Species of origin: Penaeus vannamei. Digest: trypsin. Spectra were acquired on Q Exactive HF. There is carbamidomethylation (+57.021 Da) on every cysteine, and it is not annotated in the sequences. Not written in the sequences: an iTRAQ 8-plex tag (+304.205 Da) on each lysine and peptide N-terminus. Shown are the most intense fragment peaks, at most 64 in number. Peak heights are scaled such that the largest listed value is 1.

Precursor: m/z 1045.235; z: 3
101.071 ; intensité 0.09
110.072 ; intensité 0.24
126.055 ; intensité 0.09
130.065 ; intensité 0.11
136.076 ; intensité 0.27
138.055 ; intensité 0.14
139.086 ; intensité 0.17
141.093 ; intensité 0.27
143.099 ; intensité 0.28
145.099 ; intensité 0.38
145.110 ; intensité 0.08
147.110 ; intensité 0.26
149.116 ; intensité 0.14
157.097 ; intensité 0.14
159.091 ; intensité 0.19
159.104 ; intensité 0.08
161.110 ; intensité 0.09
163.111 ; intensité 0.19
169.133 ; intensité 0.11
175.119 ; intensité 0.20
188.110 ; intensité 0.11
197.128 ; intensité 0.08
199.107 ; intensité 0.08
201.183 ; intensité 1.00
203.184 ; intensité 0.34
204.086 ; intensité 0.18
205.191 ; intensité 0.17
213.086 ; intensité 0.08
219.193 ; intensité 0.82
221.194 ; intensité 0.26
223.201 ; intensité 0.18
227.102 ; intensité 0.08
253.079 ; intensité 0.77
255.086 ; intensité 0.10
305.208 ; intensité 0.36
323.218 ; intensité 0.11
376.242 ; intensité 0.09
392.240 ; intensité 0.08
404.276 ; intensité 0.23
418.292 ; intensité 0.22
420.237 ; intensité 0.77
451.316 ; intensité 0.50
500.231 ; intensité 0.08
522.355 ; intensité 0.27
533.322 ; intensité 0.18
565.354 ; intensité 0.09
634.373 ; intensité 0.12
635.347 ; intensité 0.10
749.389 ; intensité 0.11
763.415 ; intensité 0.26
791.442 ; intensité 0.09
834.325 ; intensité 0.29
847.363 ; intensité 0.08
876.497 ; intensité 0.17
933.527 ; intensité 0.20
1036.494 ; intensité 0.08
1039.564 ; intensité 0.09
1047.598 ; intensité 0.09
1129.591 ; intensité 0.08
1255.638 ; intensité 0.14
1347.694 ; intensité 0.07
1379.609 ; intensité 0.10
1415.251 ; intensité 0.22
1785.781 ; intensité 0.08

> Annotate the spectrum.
[(451.316, "y1"), (522.355, "y2"), (1129.591, "y14++"), (420.237, "b1"), (533.322, "b2"), (634.373, "b3"), (763.415, "b4"), (876.497, "b5"), (933.527, "b6"), (1347.694, "b9"), (392.240, "a1"), (1039.564, "parent-NH3+++"), (159.091, "Imm-W")]

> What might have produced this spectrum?
DLTELGLWDDETKNEMIAK (confidence 99%)